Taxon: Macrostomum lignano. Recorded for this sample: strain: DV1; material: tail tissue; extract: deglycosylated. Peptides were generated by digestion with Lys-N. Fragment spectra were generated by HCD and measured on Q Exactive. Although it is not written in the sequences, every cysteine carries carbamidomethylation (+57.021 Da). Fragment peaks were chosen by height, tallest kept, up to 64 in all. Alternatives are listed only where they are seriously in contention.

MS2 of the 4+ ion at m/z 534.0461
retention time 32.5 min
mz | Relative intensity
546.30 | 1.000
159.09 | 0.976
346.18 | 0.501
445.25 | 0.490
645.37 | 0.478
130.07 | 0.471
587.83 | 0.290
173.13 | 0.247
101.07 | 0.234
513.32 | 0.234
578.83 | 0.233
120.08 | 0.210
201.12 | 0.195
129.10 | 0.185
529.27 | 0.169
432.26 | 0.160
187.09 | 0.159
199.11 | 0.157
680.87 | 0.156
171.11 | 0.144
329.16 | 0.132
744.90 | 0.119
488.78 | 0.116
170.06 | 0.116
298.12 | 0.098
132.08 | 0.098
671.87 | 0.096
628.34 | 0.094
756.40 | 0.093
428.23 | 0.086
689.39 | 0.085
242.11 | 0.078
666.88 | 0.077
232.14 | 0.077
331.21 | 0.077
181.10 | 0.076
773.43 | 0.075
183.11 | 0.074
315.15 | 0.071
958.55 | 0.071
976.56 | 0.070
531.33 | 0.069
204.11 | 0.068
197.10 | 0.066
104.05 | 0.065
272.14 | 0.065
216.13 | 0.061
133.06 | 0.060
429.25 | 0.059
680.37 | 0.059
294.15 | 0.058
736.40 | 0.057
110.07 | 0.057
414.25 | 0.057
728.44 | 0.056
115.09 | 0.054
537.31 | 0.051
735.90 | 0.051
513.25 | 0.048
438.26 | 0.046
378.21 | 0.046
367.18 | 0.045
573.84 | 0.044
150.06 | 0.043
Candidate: KRLDSKFTPTWQVTVGRN
Est. probability: 0.99
Elemental formula: C95H153N29O27; Monoisotopic mass: 2132.1491 Da; Cleavages seen: 12 of 17; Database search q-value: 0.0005; Peptide ends: one end was not made by the enzyme; Residues the ladder does not order: K1-D4, S5-K6, G16-R17
Matched peaks:
- 101.07: Imm-Q
- 120.08: Imm-F
- 133.06: y1
- 159.09: Imm-W
- 171.11: int(TP-CO)
- 173.13: int(VT-CO)
- 181.10: int(TP-H2O)
- 183.11: int(VT-H2O)
- 199.11: int(TP)
- 201.12: int(VT)
- 216.13: int(SK)
- 272.14: y2-NH3
- 315.15: int(WQ)
- 329.16: y3-NH3
- 346.18: y3
- 378.21: y7-H2O²⁺
- 414.25: int(TVGR)
- 428.23: y4-NH3
- 429.25: b7-H2O²⁺
- 438.26: b7²⁺
- 445.25: y4
- 488.78: b8²⁺
- 513.25: int(PTWQ)
- 513.32: b4
- 529.27: y5-NH3
- 537.31: b9²⁺
- 546.30: y5
- 578.83: b10-H2O²⁺
- 587.83: b10²⁺
- 628.34: y6-NH3
- 645.37: y6
- 671.87: b11-H2O²⁺
- 680.87: b11²⁺
- 728.44: b6
- 735.90: b12-H2O²⁺
- 736.40: b12-NH3²⁺
- 744.90: b12²⁺
- 756.40: y7-NH3
- 773.43: y7
- 958.55: b8-H2O
- 976.56: b8